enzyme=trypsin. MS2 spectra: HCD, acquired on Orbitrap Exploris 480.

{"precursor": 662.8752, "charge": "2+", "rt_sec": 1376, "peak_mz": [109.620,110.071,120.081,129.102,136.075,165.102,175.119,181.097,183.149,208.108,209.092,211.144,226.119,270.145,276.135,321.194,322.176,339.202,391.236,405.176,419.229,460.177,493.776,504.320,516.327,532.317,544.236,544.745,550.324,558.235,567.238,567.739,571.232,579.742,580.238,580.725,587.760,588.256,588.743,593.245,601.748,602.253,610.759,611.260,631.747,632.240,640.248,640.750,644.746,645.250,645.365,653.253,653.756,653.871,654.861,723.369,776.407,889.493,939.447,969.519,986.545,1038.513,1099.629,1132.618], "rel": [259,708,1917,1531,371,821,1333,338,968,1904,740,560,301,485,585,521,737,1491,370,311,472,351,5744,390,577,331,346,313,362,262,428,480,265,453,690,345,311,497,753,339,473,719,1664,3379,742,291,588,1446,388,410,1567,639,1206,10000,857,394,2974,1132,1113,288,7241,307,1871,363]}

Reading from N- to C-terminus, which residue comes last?
Arginine, symbol R.

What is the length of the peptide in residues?
Its length is 11 residues.

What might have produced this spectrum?
QPIPLMENVKR
Conf.: high, 99%
Could also be: none

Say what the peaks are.
175.119 [y(1)], 183.149 [internal PI-28], 208.108 [b(2)-18], 209.092 [b(2)-17], 211.144 [internal PI], 226.119 [b(2)], 321.194 [b(3)-18], 322.176 [b(3)-17], 339.202 [b(3)], 419.229 [b(4)-17], 493.776 [y(8)(2+)], 516.327 [y(4)], 532.317 [b(5)-17], 550.324 [y(9)(2+)], 645.365 [y(5)], 653.871 [p-18(2+)], 776.407 [y(6)], 889.493 [y(7)], 969.519 [y(8)-17], 986.545 [y(8)], 1099.629 [y(9)], 1132.618 [b(10)-18]